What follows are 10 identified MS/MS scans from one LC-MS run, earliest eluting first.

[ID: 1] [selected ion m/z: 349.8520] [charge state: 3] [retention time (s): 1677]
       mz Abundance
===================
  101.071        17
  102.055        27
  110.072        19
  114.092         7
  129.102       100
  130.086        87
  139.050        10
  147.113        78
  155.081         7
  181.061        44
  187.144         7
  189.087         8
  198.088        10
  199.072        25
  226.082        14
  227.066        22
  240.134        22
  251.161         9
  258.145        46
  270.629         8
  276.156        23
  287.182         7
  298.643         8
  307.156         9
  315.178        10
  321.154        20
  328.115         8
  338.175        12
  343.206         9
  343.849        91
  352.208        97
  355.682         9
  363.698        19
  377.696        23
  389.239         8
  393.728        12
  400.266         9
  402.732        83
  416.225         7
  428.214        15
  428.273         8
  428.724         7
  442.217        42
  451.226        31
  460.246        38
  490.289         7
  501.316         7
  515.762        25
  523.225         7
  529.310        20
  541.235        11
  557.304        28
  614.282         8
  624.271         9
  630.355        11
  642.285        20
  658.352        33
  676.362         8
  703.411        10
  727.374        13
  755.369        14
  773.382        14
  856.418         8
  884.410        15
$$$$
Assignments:
| m/z | ion |
|---|---|
| 147.113 | y1 |
| 276.156 | y2 |
| 389.239 | y3 |
| 490.289 | y4 |
| 703.411 | y6 |
| 352.208 | y6^2 |
| 402.732 | y7^2 |
| 460.246 | y8^2 |
| 451.226 | b8^2 |
| 129.102 | y1-H2O |
| 130.086 | y1-NH3 |
| 258.145 | y2-H2O |
| 343.206 | y6-H2O^2 |
| 393.728 | y7-H2O^2 |
| 226.082 | b2-H2O |
| 227.066 | b2-NH3 |
| 328.115 | b3-NH3 |
| 541.235 | b5-NH3 |
| 270.629 | b5-H2O^2 |
| 642.285 | b6-NH3 |
| 321.154 | b6-H2O^2 |
| 755.369 | b7-NH3 |
| 377.696 | b7-H2O^2 |
| 884.410 | b8-NH3 |
| 442.217 | b8-H2O^2 |
| 101.071 | a1 |
| 343.849 | parent-H2O^3 |
| 315.178 | int TGR |
| 416.225 | int TGRT |
| 102.055 | immonium E |
Possible peptides:
1) QDTGRTIEK: 0.99

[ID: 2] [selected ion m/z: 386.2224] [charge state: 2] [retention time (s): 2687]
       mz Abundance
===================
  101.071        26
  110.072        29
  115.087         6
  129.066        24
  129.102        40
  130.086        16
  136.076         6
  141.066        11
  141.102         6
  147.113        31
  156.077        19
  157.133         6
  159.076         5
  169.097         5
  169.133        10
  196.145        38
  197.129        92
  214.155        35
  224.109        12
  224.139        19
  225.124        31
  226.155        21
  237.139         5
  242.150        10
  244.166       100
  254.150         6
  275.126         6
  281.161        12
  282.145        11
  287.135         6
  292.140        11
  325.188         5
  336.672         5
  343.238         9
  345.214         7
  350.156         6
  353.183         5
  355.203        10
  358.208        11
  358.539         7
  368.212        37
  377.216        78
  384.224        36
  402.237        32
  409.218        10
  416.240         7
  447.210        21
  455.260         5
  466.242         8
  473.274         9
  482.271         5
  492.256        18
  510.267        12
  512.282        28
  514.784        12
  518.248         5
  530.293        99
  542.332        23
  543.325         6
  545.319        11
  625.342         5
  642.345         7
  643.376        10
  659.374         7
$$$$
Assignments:
| m/z | ion |
|---|---|
| 147.113 | y1 |
| 244.166 | y2 |
| 345.214 | y3 |
| 402.237 | y4 |
| 473.274 | y5 |
| 237.139 | y5^2 |
| 530.293 | y6 |
| 643.376 | y7 |
| 242.150 | b2 |
| 129.102 | y1-H2O |
| 130.086 | y1-NH3 |
| 226.155 | y2-H2O |
| 384.224 | y4-H2O |
| 455.260 | y5-H2O |
| 512.282 | y6-H2O |
| 224.139 | b2-H2O |
| 225.124 | b2-NH3 |
| 281.161 | b3-H2O |
| 282.145 | b3-NH3 |
| 353.183 | b4-NH3 |
| 409.218 | b5-H2O |
| 510.267 | b6-H2O |
| 101.071 | a1 |
| 214.155 | a2 |
| 377.216 | parent-H2O^2 |
| 129.066 | int GA |
| 141.066 | int GT-H2O |
| 159.076 | int GT |
| 287.135 | int GAGT |
Possible peptides:
1) QLGAGTPK: 0.99

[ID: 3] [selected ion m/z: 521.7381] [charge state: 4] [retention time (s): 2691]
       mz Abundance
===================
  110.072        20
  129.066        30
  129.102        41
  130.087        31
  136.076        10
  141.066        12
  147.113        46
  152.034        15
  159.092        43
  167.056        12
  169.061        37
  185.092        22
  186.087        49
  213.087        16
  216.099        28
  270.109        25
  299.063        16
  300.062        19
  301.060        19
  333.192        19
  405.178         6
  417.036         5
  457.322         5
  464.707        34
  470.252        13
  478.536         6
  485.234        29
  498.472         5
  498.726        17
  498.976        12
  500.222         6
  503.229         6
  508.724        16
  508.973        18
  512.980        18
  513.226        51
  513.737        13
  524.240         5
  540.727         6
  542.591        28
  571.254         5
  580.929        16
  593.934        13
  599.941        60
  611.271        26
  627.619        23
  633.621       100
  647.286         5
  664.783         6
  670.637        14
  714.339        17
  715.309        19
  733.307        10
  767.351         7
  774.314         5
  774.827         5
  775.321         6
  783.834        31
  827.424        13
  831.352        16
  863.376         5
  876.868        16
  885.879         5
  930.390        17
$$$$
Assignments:
| m/z | ion |
|---|---|
| 147.113 | y1 |
| 333.192 | y2 |
| 470.252 | y3 |
| 485.234 | y8^2 |
| 571.254 | y10^2 |
| 542.591 | y15^3 |
| 580.929 | y16^3 |
| 599.941 | y17^3 |
| 633.621 | y18^3 |
| 186.087 | b2 |
| 129.102 | y1-H2O |
| 130.087 | y1-NH3 |
| 611.271 | y11-NH3^2 |
| 169.061 | b2-NH3 |
| 270.109 | b3-NH3 |
| 110.072 | immonium H |
| 159.092 | immonium W |
Possible peptides:
1) GQTGN[Deamidated]SSRGPGDGGNRDHWK: 0.90

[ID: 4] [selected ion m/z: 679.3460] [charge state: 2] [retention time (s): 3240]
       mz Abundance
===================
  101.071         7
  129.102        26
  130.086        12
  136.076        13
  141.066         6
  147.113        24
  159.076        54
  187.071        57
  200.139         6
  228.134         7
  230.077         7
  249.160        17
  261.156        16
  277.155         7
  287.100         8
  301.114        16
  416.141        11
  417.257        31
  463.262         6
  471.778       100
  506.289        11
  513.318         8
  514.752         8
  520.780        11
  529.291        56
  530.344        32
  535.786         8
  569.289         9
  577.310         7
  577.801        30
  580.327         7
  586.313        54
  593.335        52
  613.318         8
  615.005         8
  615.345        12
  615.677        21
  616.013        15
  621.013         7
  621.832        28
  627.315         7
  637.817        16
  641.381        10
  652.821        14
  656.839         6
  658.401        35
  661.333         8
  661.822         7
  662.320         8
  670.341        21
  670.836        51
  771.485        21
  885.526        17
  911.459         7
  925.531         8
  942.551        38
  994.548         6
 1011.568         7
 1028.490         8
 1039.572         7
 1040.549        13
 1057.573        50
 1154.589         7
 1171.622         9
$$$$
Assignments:
| m/z | ion |
|---|---|
| 147.113 | y1 |
| 261.156 | y2 |
| 417.257 | y3 |
| 530.344 | y4 |
| 658.401 | y5 |
| 771.485 | y6 |
| 885.526 | y7 |
| 942.551 | y8 |
| 471.778 | y8^2 |
| 1057.573 | y9 |
| 529.291 | y9^2 |
| 1171.622 | y10 |
| 586.313 | y10^2 |
| 621.832 | y11^2 |
| 187.071 | b2 |
| 301.114 | b3 |
| 416.141 | b4 |
| 129.102 | y1-H2O |
| 130.086 | y1-NH3 |
| 513.318 | y4-NH3 |
| 463.262 | y8-NH3^2 |
| 1040.549 | y9-NH3 |
| 520.780 | y9-NH3^2 |
| 1154.589 | y10-NH3 |
| 577.801 | y10-NH3^2 |
| 613.318 | y11-NH3^2 |
| 159.076 | a2 |
| 670.341 | parent-H2O^2 |
| 670.836 | parent-NH3^2 |
| 200.139 | int NL-CO |
| 228.134 | int NL |
| 230.077 | int NN[Deamidated] |
| 287.100 | int NN[Deamidated]G |
| 101.071 | immonium Q |
Possible peptides:
1) DANN[Deamidated]GNLQLRNK: 0.99

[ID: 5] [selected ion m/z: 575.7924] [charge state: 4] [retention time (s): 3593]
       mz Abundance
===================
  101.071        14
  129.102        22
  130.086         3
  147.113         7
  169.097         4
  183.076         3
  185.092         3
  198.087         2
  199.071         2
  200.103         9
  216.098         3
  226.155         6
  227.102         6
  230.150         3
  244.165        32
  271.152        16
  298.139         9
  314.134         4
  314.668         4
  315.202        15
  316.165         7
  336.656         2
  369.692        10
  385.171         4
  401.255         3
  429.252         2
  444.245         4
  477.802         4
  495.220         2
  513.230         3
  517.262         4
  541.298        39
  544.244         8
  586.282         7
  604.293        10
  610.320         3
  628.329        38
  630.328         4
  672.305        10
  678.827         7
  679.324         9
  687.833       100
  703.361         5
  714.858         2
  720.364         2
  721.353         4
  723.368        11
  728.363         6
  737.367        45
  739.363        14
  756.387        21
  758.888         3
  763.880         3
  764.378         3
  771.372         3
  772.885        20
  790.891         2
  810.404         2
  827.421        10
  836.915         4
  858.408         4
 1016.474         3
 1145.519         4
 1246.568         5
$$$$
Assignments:
| m/z | ion |
|---|---|
| 147.113 | y1 |
| 244.165 | y2 |
| 315.202 | y3 |
| 444.245 | y4 |
| 541.298 | y5 |
| 271.152 | y5^2 |
| 628.329 | y6 |
| 314.668 | y6^2 |
| 756.387 | y7 |
| 827.421 | y8 |
| 230.150 | b2 |
| 517.262 | b5 |
| 604.293 | b6 |
| 703.361 | b7 |
| 687.833 | b13^2 |
| 737.367 | b14^2 |
| 772.885 | b15^2 |
| 836.915 | b16^2 |
| 129.102 | y1-H2O |
| 130.086 | y1-NH3 |
| 226.155 | y2-H2O |
| 610.320 | y6-H2O |
| 739.363 | y7-NH3 |
| 369.692 | y7-H2O^2 |
| 810.404 | y8-NH3 |
| 790.891 | y15-NH3^2 |
| 586.282 | b6-H2O |
| 678.827 | b13-H2O^2 |
| 679.324 | b13-NH3^2 |
| 728.363 | b14-H2O^2 |
| 763.880 | b15-H2O^2 |
| 764.378 | b15-NH3^2 |
| 169.097 | int AP |
| 185.092 | int SP |
| 198.087 | int NT-H2O |
| 200.103 | int AQ |
| 216.098 | int NT |
| 227.102 | int PE |
| 298.139 | int PEA |
| 314.134 | int SPE |
| 385.171 | int SPEA |
| 101.071 | immonium Q |
Possible peptides:
1) KTESASVQGRNTDVAQSPEAPK: 0.99

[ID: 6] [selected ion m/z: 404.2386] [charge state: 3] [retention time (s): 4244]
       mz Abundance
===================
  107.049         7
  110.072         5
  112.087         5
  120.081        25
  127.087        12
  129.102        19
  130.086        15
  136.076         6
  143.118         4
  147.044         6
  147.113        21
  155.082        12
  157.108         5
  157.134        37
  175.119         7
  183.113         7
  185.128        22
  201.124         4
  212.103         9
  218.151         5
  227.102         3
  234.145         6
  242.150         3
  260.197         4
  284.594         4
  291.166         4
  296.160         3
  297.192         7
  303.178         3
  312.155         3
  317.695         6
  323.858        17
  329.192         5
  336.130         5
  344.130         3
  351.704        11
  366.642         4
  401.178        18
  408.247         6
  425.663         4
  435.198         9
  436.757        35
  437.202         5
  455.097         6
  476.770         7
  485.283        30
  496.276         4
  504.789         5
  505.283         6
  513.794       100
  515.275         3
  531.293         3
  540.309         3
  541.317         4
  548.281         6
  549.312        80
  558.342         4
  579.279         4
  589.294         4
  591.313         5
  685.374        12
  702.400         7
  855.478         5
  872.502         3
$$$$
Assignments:
| m/z | ion |
|---|---|
| 175.119 | y1 |
| 558.342 | y5 |
| 702.400 | y7 |
| 351.704 | y7^2 |
| 408.247 | y8^2 |
| 872.502 | y9 |
| 436.757 | y9^2 |
| 485.283 | y10^2 |
| 323.858 | y10^3 |
| 513.794 | y11^2 |
| 549.312 | y12^2 |
| 185.128 | b2 |
| 242.150 | b3 |
| 157.108 | y1-H2O |
| 541.317 | y5-NH3 |
| 685.374 | y7-NH3 |
| 855.478 | y9-NH3 |
| 476.770 | y10-NH3^2 |
| 504.789 | y11-H2O^2 |
| 505.283 | y11-NH3^2 |
| 540.309 | y12-H2O^2 |
| 157.134 | a2 |
| 127.087 | int GP-CO |
| 155.082 | int GP |
| 212.103 | int GPG |
| 112.087 | immonium R-NH3 |
Possible peptides:
1) IAGPGLGSGVRAR: 0.99

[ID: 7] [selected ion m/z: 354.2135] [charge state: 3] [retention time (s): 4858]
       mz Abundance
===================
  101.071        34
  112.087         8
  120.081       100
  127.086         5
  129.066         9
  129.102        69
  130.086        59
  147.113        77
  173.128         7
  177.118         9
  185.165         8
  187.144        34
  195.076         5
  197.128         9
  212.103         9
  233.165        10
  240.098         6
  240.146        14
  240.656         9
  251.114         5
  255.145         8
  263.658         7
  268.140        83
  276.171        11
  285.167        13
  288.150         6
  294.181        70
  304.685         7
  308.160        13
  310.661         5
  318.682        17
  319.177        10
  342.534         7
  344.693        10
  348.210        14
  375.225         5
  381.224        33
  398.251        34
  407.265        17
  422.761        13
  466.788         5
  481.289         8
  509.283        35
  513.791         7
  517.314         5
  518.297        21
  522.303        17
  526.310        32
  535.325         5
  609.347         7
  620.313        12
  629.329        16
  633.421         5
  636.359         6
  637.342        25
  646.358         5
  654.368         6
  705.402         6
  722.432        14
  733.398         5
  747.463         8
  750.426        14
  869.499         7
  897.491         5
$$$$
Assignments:
| m/z | ion |
|---|---|
| 147.113 | y1 |
| 294.181 | y2 |
| 407.265 | y3 |
| 535.325 | y4 |
| 466.788 | y7^2 |
| 285.167 | b2 |
| 398.251 | b3 |
| 526.310 | b4 |
| 263.658 | b4^2 |
| 654.368 | b5 |
| 129.102 | y1-H2O |
| 130.086 | y1-NH3 |
| 276.171 | y2-H2O |
| 517.314 | y4-H2O |
| 518.297 | y4-NH3 |
| 646.358 | y5-NH3 |
| 268.140 | b2-NH3 |
| 381.224 | b3-NH3 |
| 509.283 | b4-NH3 |
| 255.145 | b4-NH3^2 |
| 636.359 | b5-H2O |
| 637.342 | b5-NH3 |
| 318.682 | b5-H2O^2 |
| 319.177 | b5-NH3^2 |
| 750.426 | b6-NH3 |
| 375.225 | b6-H2O^2 |
| 897.491 | b7-NH3 |
| 101.071 | a1 |
| 348.210 | parent-H2O^3 |
| 112.087 | immonium R-NH3 |
| 120.081 | immonium F |
Possible peptides:
1) QRLQQLFK: 0.99

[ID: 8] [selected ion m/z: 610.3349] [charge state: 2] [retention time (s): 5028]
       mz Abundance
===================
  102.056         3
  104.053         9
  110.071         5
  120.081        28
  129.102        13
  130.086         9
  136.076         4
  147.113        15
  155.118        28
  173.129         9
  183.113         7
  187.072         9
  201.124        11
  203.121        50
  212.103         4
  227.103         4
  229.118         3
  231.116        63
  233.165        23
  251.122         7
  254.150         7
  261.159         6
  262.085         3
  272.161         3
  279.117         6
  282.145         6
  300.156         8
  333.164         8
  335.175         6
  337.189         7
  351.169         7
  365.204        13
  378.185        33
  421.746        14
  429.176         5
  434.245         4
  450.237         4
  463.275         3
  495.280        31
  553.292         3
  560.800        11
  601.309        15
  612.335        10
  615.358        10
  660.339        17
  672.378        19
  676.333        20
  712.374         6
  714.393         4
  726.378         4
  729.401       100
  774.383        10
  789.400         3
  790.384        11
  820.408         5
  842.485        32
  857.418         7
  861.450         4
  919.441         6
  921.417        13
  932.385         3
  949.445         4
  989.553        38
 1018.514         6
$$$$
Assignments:
| m/z | ion |
|---|---|
| 147.113 | y1 |
| 615.358 | y5 |
| 672.378 | y6 |
| 729.401 | y7 |
| 365.204 | y7^2 |
| 842.485 | y8 |
| 421.746 | y8^2 |
| 989.553 | y9 |
| 495.280 | y9^2 |
| 560.800 | y10^2 |
| 231.116 | b2 |
| 378.185 | b3 |
| 129.102 | y1-H2O |
| 130.086 | y1-NH3 |
| 712.374 | y7-NH3 |
| 203.121 | a2 |
| 212.103 | int PN |
| 233.165 | int FI-CO |
| 251.122 | int MF-CO |
| 261.159 | int FI |
| 279.117 | int MF |
| 104.053 | immonium M |
| 120.081 | immonium F |
Possible peptides:
1) VMFIGGPNTRK: 0.99

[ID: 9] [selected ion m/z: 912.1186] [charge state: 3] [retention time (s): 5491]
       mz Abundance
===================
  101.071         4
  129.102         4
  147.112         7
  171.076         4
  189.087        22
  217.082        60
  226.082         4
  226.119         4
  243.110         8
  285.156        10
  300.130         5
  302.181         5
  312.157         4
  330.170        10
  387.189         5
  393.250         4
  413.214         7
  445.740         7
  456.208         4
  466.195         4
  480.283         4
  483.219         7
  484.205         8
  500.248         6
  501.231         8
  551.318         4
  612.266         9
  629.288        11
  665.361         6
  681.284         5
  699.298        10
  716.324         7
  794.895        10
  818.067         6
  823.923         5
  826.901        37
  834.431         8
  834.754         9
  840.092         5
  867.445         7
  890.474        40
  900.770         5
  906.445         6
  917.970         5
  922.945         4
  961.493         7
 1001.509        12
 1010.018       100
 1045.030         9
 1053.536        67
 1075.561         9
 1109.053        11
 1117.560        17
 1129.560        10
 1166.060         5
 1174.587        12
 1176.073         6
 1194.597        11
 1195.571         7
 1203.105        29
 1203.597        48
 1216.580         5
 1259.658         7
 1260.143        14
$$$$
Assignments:
| m/z | ion |
|---|---|
| 147.112 | y1 |
| 393.250 | y3 |
| 480.283 | y4 |
| 551.318 | y5 |
| 665.361 | y6 |
| 890.474 | y8 |
| 445.740 | y8^2 |
| 1075.561 | y10 |
| 823.923 | y15^2 |
| 867.445 | y16^2 |
| 917.970 | y17^2 |
| 961.493 | y18^2 |
| 1010.018 | y19^2 |
| 1053.536 | y20^2 |
| 1117.560 | y21^2 |
| 1174.587 | y22^2 |
| 1203.105 | y23^2 |
| 840.092 | y24^3 |
| 217.082 | b2 |
| 330.170 | b3 |
| 387.189 | b4 |
| 501.231 | b5 |
| 629.288 | b6 |
| 716.324 | b7 |
| 922.945 | b18^2 |
| 129.102 | y1-H2O |
| 1001.509 | y9-NH3 |
| 1045.030 | y20-NH3^2 |
| 1109.053 | y21-NH3^2 |
| 1166.060 | y22-NH3^2 |
| 1194.597 | y23-NH3^2 |
| 312.157 | b3-H2O |
| 483.219 | b5-H2O |
| 484.205 | b5-NH3 |
| 612.266 | b6-NH3 |
| 699.298 | b7-NH3 |
| 189.087 | a2 |
| 906.445 | parent-NH3^3 |
| 226.119 | int QP |
| 243.110 | int NQ |
| 285.156 | int LGN |
| 300.130 | int GNQ |
| 413.214 | int LGNQ |
| 101.071 | immonium Q |
| 1203.597 | y23^2+i |
Possible peptides:
1) SELGNQSPSTSSRQVTGQPQNASFVK: 0.99

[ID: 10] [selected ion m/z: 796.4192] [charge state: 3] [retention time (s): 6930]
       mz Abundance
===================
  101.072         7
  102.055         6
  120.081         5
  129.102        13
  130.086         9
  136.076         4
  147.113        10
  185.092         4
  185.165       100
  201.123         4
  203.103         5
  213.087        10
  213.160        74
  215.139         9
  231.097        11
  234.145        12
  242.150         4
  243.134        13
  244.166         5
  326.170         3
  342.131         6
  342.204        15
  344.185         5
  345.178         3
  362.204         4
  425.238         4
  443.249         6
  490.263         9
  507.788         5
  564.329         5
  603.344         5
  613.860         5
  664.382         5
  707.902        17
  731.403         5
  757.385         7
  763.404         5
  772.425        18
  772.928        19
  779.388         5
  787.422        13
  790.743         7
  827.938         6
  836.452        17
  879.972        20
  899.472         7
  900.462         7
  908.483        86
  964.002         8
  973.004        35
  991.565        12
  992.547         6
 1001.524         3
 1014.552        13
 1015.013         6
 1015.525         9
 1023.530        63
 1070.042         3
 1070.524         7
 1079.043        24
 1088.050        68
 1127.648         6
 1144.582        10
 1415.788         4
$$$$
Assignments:
| m/z | ion |
|---|---|
| 147.113 | y1 |
| 234.145 | y2 |
| 362.204 | y3 |
| 490.263 | y5 |
| 603.344 | y6 |
| 787.422 | y8 |
| 1014.552 | y10 |
| 507.788 | y10^2 |
| 1127.648 | y11 |
| 564.329 | y11^2 |
| 613.860 | y12^2 |
| 664.382 | y13^2 |
| 707.902 | y14^2 |
| 772.425 | y15^2 |
| 836.452 | y16^2 |
| 879.972 | y17^2 |
| 908.483 | y18^2 |
| 973.004 | y19^2 |
| 1023.530 | y20^2 |
| 1088.050 | y21^2 |
| 1144.582 | y22^2 |
| 213.160 | b2 |
| 342.204 | b3 |
| 443.249 | b4 |
| 129.102 | y1-H2O |
| 130.086 | y1-NH3 |
| 345.178 | y3-NH3 |
| 827.938 | y16-NH3^2 |
| 899.472 | y18-H2O^2 |
| 964.002 | y19-H2O^2 |
| 1015.013 | y20-NH3^2 |
| 1079.043 | y21-H2O^2 |
| 425.238 | b4-H2O |
| 185.165 | a2 |
| 790.743 | parent-NH3^3 |
| 185.092 | int PS |
| 201.123 | int TV |
| 203.103 | int ET-CO |
| 213.087 | int ET-H2O |
| 215.139 | int LE-CO |
| 231.097 | int ET |
| 242.150 | int LGA |
| 243.134 | int LE |
| 101.072 | immonium Q |
| 102.055 | immonium E |
| 772.928 | y15^2+i |
Possible peptides:
1) VLETEGSQESTVIRAPSLGAQSK: 0.99

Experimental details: The sample analysed here came from Homo sapiens. Sample conditions: method: Q Exactive, LC-MS/MS. Protease: trypsin. Fragmentation = HCD.